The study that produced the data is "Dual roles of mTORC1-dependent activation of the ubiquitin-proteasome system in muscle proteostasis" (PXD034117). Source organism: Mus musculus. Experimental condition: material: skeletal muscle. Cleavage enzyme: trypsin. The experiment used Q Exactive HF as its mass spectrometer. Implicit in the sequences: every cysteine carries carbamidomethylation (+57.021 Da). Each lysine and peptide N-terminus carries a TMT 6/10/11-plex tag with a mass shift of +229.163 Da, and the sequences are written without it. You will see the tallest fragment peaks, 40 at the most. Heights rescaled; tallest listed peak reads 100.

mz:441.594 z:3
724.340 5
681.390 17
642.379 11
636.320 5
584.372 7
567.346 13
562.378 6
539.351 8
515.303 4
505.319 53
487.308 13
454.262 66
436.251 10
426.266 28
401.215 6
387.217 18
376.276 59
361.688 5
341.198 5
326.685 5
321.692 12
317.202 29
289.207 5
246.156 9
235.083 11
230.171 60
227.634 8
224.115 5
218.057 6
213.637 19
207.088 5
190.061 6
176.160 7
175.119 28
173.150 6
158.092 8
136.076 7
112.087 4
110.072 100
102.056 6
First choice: SHLNHEK
Confidence: firm
Mods: only the fixed ones
Theoretical neutral mass: 1321.7508 Da
Matched intensity: 74%
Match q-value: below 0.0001
Source protein: NADP-dependent malic enzyme, mitochondrial (Me3, Q8BMF3)
Species: Mus musculus
Residues whose order the peaks leave open: none
What each peak is:
724.340 5 unassigned
681.390 17 b4
642.379 11 y3
636.320 5 unassigned
584.372 7 unassigned
567.346 13 b3
562.378 6 unassigned
539.351 8 a3
515.303 4 unassigned
505.319 53 y2
487.308 13 y2-H2O
454.262 66 b2
436.251 10 b2-H2O
426.266 28 a2
401.215 6 b5-NH3^2
387.217 18 unassigned
376.276 59 y1
361.688 5 unassigned
341.198 5 b4^2
326.685 5 unassigned
321.692 12 y3^2
317.202 29 b1
289.207 5 a1
246.156 9 unassigned
235.083 11 unassigned
230.171 60 cleaved tag
227.634 8 b2^2
224.115 5 unassigned
218.057 6 unassigned
213.637 19 unassigned
207.088 5 unassigned
190.061 6 unassigned
176.160 7 unassigned
175.119 28 unassigned
173.150 6 unassigned
158.092 8 unassigned
136.076 7 unassigned
112.087 4 unassigned
110.072 100 imm. H
102.056 6 imm. E